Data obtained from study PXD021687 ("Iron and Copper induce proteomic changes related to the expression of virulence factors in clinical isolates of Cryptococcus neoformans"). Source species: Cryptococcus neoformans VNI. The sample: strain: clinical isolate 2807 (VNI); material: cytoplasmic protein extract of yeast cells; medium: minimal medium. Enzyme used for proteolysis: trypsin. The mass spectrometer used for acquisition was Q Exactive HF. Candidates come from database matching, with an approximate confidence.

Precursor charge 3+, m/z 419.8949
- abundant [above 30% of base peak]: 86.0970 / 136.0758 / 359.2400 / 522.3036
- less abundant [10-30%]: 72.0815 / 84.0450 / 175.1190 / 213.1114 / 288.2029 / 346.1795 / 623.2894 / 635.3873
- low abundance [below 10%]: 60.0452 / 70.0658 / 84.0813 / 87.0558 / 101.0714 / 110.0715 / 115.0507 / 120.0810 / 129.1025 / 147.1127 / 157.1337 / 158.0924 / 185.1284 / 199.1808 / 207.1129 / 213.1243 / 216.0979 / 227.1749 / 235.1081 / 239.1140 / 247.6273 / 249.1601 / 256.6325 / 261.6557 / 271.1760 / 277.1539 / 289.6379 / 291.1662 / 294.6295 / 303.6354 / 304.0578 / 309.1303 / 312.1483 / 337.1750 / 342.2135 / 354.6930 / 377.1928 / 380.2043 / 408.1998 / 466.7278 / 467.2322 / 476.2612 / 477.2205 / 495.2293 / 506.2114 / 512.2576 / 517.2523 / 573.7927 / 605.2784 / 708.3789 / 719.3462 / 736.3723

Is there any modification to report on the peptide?
No, none.

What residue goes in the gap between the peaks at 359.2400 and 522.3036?
Difference 163.0636, in line with tyrosine (Y) (residue mass 163.0633).

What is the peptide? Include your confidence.
  GGGHVSQLYALR (99%)

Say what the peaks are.
60.0452 S immonium, 72.0815 V immonium, 84.0450 Q-NH3 immonium, 86.0970 L/I immonium, 87.0558 a_2, 101.0714 Q immonium, 110.0715 H immonium, 115.0507 b_2, 136.0758 Y immonium, 157.1337 int AL-CO, 158.0924 y_1-NH3, 175.1190 y_1, 185.1284 int AL, 207.1129 int YA-CO, 216.0979 int SQ, 235.1081 int YA, 239.1140 b_6-H2O^2+, 249.1601 int LY-CO, 261.6557 y_4^2+, 271.1760 y_2-NH3, 277.1539 int LY, 288.2029 y_2, 303.6354 b_7-NH3^2+, 309.1303 b_4, 312.1483 b_7^2+, 342.2135 y_3-NH3, 359.2400 y_3, 380.2043 a_5, 408.1998 b_5, 467.2322 a_6, 477.2205 b_6-H2O, 495.2293 b_6, 522.3036 y_4, 605.2784 b_7-H2O, 623.2894 b_7, 635.3873 y_5, 708.3789 a_8, 719.3462 b_8-NH3, 736.3723 b_8

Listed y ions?
y1, y2, y3, y4 and y5.

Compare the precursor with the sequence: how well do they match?
From the calculated m/z, 419.8948, an error of +0.2 ppm follows.

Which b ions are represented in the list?
b2, b4, b5, b6, b7 and b8.